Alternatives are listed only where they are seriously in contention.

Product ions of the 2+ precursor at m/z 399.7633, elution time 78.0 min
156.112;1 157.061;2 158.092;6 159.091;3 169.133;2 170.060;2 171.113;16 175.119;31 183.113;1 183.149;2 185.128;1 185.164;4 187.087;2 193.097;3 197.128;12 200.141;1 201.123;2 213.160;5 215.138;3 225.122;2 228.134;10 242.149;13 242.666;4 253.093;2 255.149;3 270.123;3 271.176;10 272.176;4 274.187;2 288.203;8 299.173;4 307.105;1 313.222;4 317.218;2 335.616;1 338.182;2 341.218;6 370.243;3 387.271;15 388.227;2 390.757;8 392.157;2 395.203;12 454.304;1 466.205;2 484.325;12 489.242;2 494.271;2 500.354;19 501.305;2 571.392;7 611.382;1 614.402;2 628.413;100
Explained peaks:
175.119  y1
288.203  y2
387.271  y3
500.354  y4
571.392  y5
628.413  y6
171.113  b2
228.134  b3
299.173  b4
158.092  y1-NH3
271.176  y2-NH3
370.243  y3-NH3
611.382  y6-NH3
200.141  a3
390.757  prec-H2O++
185.128  int(AL)
185.164  int(LV-CO)
213.160  int(LV)
242.149  int(IGA)
341.218  int(GALV)
Peptide call: GIGALVIR
Match probability: 65%
Not ruled out: GIGALVLR - 35%

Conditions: Species in the dataset: Alteromonas macleodii and Ruegeria pomeroyi DSS-3. Sample details: strain: DSS-3; material: cells; medium: acetate. The sample was digested using trypsin. The mass spectrometer was Orbitrap Fusion.